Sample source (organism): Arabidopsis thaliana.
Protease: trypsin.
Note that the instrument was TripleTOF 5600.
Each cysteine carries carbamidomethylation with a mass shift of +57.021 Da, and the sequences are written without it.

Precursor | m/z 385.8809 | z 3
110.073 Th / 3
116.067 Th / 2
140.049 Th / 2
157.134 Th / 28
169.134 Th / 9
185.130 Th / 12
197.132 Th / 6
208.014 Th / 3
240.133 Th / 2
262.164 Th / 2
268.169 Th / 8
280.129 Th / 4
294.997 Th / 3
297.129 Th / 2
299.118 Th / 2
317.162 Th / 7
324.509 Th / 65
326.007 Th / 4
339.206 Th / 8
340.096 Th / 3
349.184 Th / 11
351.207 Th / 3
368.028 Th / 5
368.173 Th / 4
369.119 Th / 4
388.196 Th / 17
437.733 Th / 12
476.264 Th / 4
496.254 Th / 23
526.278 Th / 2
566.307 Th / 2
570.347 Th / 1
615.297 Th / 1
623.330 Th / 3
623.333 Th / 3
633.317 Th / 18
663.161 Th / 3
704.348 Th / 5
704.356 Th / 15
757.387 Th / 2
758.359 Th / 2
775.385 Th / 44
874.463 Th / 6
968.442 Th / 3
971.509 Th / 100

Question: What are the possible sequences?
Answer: ALPVAAHFSSR [0.99]

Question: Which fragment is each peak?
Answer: 110.073 immonium H, 157.134 a(2), 185.130 b(2), 268.169 int. PVA, 317.162 y(5)²⁺, 324.509 y(9)³⁺, 339.206 int. PVAA, 349.184 y(3), 388.196 y(7)²⁺, 437.733 y(8)²⁺, 476.264 int. PVAAH, 496.254 y(4), 615.297 y(5)-H2O, 623.333 int. PVAAHF, 633.317 y(5), 704.348 y(6), 757.387 y(7)-H2O, 758.359 y(7)-NH3, 775.385 y(7), 874.463 y(8), 971.509 y(9)